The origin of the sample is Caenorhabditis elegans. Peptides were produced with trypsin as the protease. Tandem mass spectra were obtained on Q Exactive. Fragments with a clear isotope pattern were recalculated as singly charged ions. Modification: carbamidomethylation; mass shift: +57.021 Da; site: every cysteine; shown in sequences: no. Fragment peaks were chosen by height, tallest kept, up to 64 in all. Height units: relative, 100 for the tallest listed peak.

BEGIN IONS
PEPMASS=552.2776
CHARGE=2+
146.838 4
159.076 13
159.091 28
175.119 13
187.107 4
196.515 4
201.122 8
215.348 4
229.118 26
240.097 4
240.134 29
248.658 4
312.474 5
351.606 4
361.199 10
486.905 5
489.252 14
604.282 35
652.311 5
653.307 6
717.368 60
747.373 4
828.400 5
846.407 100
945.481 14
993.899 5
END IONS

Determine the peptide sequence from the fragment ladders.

The precursor ion at m/z 552.2776 carries charge 2+, so its neutral mass is 1102.541 Da.

y series, read from the C-terminus, beginning at water plus a proton (19.018):
y1 175.119: +156.101 = R
y2 361.199: +186.080 = W
y3 489.252: +128.053 = Q
y4 604.282: +115.030 = D
y5 717.368: +113.086 = L/I
y6 846.407: +129.039 = E
y7 945.481: +99.074 = V
The whole peptide (MH+) lies 158.07 above the last y ion, matching a gap (could be A + S, or G + T, in either order)

These steps get as far as {158.07}VELDQWR, leaving the gaps open. L = Leu or Ile.

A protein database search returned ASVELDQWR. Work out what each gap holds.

AS weighs 158.069, for the gap of 158.07.
The peptide's calculated mass is 1102.541 Da.

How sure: 0.99
Assignments:
- b2, 159.076
- imm. W, 159.091
- y1, 175.119
- SV internal, 187.107
- VE-CO internal, 201.122
- VE internal, 229.118
- b3-H2O, 240.134
- y2, 361.199
- y3, 489.252
- y4, 604.282
- y5, 717.368
- y6-H2O, 828.400
- y6, 846.407
- y7, 945.481